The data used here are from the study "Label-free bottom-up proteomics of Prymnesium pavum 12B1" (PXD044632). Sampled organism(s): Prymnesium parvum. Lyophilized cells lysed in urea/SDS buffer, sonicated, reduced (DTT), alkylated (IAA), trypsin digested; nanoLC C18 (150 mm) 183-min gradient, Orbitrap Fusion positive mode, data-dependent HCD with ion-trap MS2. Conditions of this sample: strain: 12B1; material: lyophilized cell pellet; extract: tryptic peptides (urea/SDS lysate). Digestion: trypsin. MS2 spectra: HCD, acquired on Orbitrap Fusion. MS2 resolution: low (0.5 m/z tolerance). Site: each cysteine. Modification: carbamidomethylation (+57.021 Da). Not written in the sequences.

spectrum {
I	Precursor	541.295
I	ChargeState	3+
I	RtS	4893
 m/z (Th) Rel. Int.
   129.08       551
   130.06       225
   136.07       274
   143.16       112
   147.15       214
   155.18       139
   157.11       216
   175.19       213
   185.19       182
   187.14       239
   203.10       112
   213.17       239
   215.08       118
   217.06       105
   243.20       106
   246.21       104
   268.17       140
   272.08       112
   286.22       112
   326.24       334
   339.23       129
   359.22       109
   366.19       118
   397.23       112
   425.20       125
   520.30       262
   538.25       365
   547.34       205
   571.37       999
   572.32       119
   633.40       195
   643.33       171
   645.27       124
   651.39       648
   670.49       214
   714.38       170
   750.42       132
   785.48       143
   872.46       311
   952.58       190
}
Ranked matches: {"EVHTALVSDVPDLVK": "99%"}
Modified residues: none
Formula: C72H120N18O24
Monoisotopic mass: 1620.8723 Da
Cleavages seen: 10 of 14
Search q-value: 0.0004
Species: Prymnesium parvum
Precursor neutral mass: 1620.863 Da
Fragment annotation: 147.15 y1; 246.21 y2; 359.22 y3; 571.37 y5; 286.22 y5++; 670.49 y6; 785.48 y7; 872.46 y8; 366.19 b3; 538.25 b5; 651.39 b6; 326.24 b6++; 750.42 b7; 952.58 b9; 129.08 y1-H2O; 520.30 b5-H2O; 633.40 b6-H2O; 572.32 y5 isotope